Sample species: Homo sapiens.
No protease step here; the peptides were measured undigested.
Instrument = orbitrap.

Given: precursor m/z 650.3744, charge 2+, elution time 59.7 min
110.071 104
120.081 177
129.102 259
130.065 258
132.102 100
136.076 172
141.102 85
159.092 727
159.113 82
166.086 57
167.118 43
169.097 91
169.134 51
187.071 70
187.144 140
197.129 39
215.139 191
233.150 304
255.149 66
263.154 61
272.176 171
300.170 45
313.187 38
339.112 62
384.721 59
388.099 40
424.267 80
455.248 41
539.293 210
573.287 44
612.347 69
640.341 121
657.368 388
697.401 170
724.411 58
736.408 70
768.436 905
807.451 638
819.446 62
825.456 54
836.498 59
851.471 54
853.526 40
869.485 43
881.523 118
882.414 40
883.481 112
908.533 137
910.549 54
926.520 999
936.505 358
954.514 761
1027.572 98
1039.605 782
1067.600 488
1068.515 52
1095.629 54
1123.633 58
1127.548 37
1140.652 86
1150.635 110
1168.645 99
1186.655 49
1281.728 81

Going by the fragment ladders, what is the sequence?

Precursor m/z 650.3744, charge 2+, neutral mass 1298.734 Da.

The b-ion series, read from the N-terminus, with a start of 1.007 (one proton):
b2 169.097: +168.090 = a gap that may be A + P (this step gives no order)
b4 424.267: +255.170 = a gap that may be R + V (this step gives no order)
b5 539.293: +115.026 = D
b6 640.341: +101.048 = T
b7 768.436: +128.095 = K
b8 954.514: +186.078 = W
b9 1067.600: +113.086 = L/I
b10 1168.645: +101.045 = T
Subtracting water and the last b ion from MH+: 113.09 = L/I

Result: {168.090}{255.170}DTKWLTL, incomplete where a mass is shown. L = Leu or Ile.

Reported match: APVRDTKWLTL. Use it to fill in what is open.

AP accounts for the 168.090 gap (calc. 168.090).
VR accounts for the 255.170 gap (calc. 255.170).
The whole peptide comes to 1298.735 Da, against 1298.734 measured.

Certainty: almost certain, 99%
Annotation:
132.10: y1
141.10: a2
159.09: W immonium
169.10: b2
169.13: int(PV-CO)
197.13: int(PV)
215.14: y2-H2O
233.15: y2
272.18: int(WL-CO)
300.17: int(WL)
384.72: b7++
424.27: b4
539.29: b5
612.35: a6
640.34: b6
697.40: int(PVRDTK)
768.44: b7
926.52: a8
936.51: b8-H2O
954.51: b8
1039.61: a9
1067.60: b9
1140.65: a10
1150.64: b10-H2O
1168.65: b10